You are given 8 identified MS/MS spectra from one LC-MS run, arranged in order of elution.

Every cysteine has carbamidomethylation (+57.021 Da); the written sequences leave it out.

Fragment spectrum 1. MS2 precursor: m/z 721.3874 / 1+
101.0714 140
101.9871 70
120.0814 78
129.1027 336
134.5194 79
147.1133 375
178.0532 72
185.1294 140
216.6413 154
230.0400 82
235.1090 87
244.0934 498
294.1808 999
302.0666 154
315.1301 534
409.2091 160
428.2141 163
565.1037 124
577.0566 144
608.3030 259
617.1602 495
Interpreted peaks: 147.1133: y1 | 294.1808: y2 | 244.0934: b3 | 315.1301: b4 | 428.2141: b5 | 129.1027: y1-H2O | 185.1294: int. AL | 120.0814: imm. F
ID: DAGALFK (fairly confident, 95%)
Modified residues: none
Calculated monoisotopic mass: 720.3806 Da
Protein's organism: Mus musculus

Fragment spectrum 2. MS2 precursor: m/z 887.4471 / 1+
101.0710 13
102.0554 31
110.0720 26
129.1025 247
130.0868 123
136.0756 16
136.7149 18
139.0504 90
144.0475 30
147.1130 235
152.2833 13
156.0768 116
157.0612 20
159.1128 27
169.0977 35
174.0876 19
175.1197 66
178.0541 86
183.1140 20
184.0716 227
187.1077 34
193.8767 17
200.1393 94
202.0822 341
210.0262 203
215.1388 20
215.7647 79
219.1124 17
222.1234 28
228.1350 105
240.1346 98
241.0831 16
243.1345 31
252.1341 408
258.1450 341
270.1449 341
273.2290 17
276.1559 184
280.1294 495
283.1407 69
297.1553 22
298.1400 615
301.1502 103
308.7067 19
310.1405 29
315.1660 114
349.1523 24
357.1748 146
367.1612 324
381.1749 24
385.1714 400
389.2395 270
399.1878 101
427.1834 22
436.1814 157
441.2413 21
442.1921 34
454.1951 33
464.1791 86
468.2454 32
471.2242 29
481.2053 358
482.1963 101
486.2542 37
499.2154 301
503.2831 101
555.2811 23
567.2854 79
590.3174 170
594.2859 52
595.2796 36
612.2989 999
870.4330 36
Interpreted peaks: 147.1130: y1 | 276.1559: y2 | 389.2395: y3 | 503.2831: y4 | 590.3174: y5 | 298.1400: b3 | 385.1714: b4 | 499.2154: b5 | 612.2989: b6 | 129.1025: y1-H2O | 258.1450: y2-H2O | 486.2542: y4-NH3 | 367.1612: b4-H2O | 481.2053: b5-H2O | 594.2859: b6-H2O | 270.1449: a3 | 357.1748: a4 | 471.2242: a5 | 159.1128: int. SV-CO | 169.0977: int. SV-H2O | 174.0876: int. SN-CO | 184.0716: int. SN-H2O | 187.1077: int. SV | 200.1393: int. NL-CO | 202.0822: int. SN | 215.1388: int. LE-CO | 228.1350: int. NL | 243.1345: int. LE | 283.1407: int. VSN-H2O | 297.1553: int. SNL-H2O | 301.1502: int. VSN | 315.1660: int. SNL | 101.0710: imm. Q | 102.0554: imm. E
ID: [Gln->pyro-Glu]-QSVSNLEK (confident, 99%)
Modified residues: cyclisation to pyroglutamate on the N-terminus
Calculated monoisotopic mass: 886.4396 Da
Protein's organism: Mus musculus

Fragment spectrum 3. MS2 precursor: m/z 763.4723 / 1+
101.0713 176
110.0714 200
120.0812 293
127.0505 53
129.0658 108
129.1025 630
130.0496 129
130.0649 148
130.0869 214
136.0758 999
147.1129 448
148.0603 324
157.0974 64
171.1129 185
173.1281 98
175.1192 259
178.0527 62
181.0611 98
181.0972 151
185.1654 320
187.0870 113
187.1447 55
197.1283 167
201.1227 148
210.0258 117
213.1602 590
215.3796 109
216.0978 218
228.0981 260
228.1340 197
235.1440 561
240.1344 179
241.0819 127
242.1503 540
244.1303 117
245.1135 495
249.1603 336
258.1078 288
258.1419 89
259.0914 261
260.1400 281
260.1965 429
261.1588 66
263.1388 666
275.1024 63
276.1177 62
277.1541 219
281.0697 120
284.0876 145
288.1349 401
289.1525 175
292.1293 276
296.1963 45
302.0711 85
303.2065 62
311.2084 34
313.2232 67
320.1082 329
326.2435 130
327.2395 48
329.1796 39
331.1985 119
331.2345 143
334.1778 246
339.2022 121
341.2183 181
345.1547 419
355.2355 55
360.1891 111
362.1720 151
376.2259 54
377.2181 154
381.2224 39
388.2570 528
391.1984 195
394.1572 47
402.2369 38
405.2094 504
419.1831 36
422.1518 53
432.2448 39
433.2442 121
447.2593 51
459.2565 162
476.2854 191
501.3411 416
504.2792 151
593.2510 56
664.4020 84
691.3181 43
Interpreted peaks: 147.1129: y1 | 260.1965: y2 | 331.2345: y3 | 388.2570: y4 | 501.3411: y5 | 664.4020: y6 | 263.1388: b2 | 376.2259: b3 | 433.2442: b4 | 504.2792: b5 | 129.1025: y1-H2O | 313.2232: y3-H2O | 235.1440: a2 | 476.2854: a5 | 242.1503: int. LGA | 334.1778: int. YLG | 355.2355: int. LGAL | 136.0758: imm. Y
ID: VYLGALK (confident, 99%)
Modified residues: none
Calculated monoisotopic mass: 762.4640 Da

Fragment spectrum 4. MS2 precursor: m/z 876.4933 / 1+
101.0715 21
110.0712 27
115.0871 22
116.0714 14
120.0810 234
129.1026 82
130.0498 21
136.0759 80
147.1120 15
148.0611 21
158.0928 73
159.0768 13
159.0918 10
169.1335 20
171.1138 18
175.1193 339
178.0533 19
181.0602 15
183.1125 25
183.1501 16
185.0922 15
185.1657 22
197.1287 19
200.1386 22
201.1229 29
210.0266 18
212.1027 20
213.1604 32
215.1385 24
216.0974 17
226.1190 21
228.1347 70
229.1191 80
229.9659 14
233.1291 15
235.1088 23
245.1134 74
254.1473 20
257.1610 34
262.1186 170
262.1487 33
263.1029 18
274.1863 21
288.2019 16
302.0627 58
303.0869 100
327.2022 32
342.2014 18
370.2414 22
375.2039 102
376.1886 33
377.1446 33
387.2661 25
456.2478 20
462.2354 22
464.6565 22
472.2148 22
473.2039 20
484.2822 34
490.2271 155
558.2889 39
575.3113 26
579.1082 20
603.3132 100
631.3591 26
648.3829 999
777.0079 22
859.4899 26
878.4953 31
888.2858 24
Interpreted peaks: 175.1193: y1 | 274.1863: y2 | 387.2661: y3 | 648.3829: y5 | 229.1191: b2 | 376.1886: b3 | 490.2271: b4 | 603.3132: b5 | 484.2822: y4-NH3 | 631.3591: y5-NH3 | 472.2148: b4-H2O | 473.2039: b4-NH3 | 201.1229: a2 | 462.2354: a4 | 185.1657: int. LV-CO | 200.1386: int. NL-CO | 213.1604: int. LV | 228.1347: int. NL | 235.1088: int. DF-CO | 262.1186: int. FN | 263.1029: int. DF | 327.2022: int. NLV | 375.2039: int. FNL | 377.1446: int. DFN | 120.0810: imm. F
ID: LDFNLVR (confident, 98%)
Modified residues: none
Calculated monoisotopic mass: 875.4865 Da
Protein's organism: Mus musculus

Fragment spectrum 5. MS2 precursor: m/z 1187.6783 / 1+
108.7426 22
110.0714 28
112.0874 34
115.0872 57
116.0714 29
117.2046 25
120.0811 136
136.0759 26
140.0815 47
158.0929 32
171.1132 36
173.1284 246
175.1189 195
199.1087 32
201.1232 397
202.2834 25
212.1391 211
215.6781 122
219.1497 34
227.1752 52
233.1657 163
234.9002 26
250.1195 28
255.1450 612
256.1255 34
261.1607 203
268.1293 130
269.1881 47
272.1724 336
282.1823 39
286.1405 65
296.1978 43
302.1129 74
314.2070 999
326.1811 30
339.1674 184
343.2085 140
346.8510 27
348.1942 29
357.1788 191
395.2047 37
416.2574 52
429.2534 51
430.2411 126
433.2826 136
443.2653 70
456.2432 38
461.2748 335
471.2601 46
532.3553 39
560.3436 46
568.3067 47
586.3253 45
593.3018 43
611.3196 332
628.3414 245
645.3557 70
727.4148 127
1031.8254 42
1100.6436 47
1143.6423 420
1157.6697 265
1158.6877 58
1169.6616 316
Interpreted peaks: 175.1189: y1 | 272.1724: y2 | 343.2085: y3 | 430.2411: y4 | 628.3414: y6 | 727.4148: y7 | 1100.6436: y10 | 201.1232: b2 | 314.2070: b3 | 461.2748: b4 | 560.3436: b5 | 611.3196: y6-NH3 | 173.1284: a2 | 433.2826: a4 | 1169.6616: parent-H2O | 171.1132: int. PT-CO | 199.1087: int. PT | 227.1752: int. IL | 233.1657: int. LF-CO | 261.1607: int. LF | 268.1293: int. PTS-H2O | 286.1405: int. PTS | 357.1788: int. PTSA | 112.0874: imm. R-NH3 | 120.0811: imm. F
ID: SILFVPTSAPR (confident, 99%)
Modified residues: none
Calculated monoisotopic mass: 1186.6710 Da
Protein's organism: Mus musculus

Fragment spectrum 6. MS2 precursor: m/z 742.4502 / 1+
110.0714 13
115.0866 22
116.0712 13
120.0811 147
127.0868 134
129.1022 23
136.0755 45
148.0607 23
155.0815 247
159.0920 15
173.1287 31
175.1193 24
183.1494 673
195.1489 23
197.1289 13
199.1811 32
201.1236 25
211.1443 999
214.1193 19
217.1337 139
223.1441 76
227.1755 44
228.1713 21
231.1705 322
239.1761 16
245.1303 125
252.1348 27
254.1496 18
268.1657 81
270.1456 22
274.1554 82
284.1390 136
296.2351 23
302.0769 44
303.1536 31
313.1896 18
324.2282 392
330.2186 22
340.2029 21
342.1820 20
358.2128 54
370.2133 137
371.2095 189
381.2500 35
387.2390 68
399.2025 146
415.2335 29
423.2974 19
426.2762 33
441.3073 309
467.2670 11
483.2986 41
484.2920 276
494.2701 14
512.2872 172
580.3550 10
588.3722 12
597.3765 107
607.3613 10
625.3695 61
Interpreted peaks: 231.1705: y2 | 441.3073: y4 | 588.3722: y5 | 155.0815: b2 | 399.2025: b4 | 512.2872: b5 | 625.3695: b6 | 423.2974: y4-H2O | 607.3613: b6-H2O | 127.0868: a2 | 274.1554: a3 | 371.2095: a4 | 484.2920: a5 | 597.3765: a6 | 324.2282: int. PII | 342.1820: int. PFP | 358.2128: int. FPI | 120.0811: imm. F
ID: GPFPIIV (confident, 99%)
Modified residues: none
Calculated monoisotopic mass: 741.4425 Da
Protein's organism: Bos taurus

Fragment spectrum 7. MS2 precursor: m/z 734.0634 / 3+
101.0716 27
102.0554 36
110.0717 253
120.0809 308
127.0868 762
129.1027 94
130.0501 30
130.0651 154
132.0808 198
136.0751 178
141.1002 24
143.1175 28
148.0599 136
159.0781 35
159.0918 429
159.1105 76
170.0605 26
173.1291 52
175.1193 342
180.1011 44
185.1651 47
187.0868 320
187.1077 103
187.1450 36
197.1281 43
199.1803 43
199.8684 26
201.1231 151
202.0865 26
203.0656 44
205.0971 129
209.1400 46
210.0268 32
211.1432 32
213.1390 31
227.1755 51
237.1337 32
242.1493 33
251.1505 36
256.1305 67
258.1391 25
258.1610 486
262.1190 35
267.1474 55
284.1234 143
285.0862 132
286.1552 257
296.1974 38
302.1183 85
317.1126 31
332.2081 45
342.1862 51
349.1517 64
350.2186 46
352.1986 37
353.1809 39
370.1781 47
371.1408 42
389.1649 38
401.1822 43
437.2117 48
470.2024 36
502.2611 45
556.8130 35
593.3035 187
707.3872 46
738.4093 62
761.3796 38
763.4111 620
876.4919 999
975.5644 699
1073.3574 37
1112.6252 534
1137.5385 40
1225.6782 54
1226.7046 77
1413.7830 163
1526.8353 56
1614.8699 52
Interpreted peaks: 175.1193: y1 | 437.2117: y3 | 593.3035: y5 | 763.4111: y7 | 876.4919: y8 | 975.5644: y9 | 1112.6252: y10 | 556.8130: y10++ | 1413.7830: y13 | 707.3872: y13++ | 286.1552: b2 | 401.1822: b3 | 470.2024: b4-H2O | 258.1610: a2 | 173.1291: int. SL-CO | 187.1077: int. SV | 201.1231: int. SL | 203.0656: int. DS | 209.1400: int. HV-CO | 237.1337: int. HV | 251.1505: int. LH | 350.2186: int. LHV | 352.1986: int. TLH | 389.1649: int. DSVS | 110.0717: imm. H | 120.0809: imm. F | 159.0918: imm. W
ID: VWDSVSLSTLHVLGLGVFDR (confident, 99%)
Modified residues: none
Calculated monoisotopic mass: 2199.1688 Da
Protein's organism: Mus musculus

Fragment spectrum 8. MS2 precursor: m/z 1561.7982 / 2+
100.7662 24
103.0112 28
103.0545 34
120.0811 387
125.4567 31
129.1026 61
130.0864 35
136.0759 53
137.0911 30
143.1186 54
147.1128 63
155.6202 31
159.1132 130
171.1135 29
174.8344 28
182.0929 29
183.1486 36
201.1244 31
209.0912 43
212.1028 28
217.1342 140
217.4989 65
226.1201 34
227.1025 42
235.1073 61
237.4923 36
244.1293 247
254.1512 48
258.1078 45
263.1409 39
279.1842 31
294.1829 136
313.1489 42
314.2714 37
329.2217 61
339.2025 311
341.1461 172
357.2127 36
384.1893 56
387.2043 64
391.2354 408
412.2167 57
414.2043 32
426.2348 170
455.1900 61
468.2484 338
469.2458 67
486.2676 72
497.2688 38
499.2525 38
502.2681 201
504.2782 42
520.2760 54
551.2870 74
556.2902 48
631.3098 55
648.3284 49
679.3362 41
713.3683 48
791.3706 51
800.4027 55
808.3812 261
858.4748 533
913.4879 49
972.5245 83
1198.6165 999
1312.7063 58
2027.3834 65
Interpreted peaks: 147.1128: y1 | 294.1829: y2 | 391.2354: y3 | 520.2760: y4 | 648.3284: y5 | 858.4748: y7 | 972.5245: y8 | 1198.6165: y10 | 244.1293: b3 | 129.1026: y1-H2O | 130.0864: y1-NH3 | 502.2681: y4-H2O | 631.3098: y5-NH3 | 226.1201: b3-H2O | 159.1132: a2 | 143.1186: int. AV-CO | 171.1135: int. AV | 201.1244: int. SL | 209.0912: int. PE-H2O | 212.1028: int. NP | 227.1025: int. PE | 235.1073: int. FS | 258.1078: int. QE | 263.1409: int. YV | 339.2025: int. PLQ | 341.1461: int. PEN | 468.2484: int. PLQE | 551.2870: int. PENPL | 120.0811: imm. F | 136.0759: imm. Y
ID: SVGVFSSASLAVEYVDSLLPENPLQEPFK (fairly confident, 90%)
Modified residues: none
Calculated monoisotopic mass: 3121.5859 Da
Protein's organism: Mus musculus

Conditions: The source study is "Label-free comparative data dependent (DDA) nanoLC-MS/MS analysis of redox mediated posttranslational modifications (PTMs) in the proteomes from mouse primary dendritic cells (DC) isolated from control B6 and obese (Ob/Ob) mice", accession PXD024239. The sample analysed here came from Mus musculus. The enzyme used for digestion was trypsin. MS used: Q Exactive HF.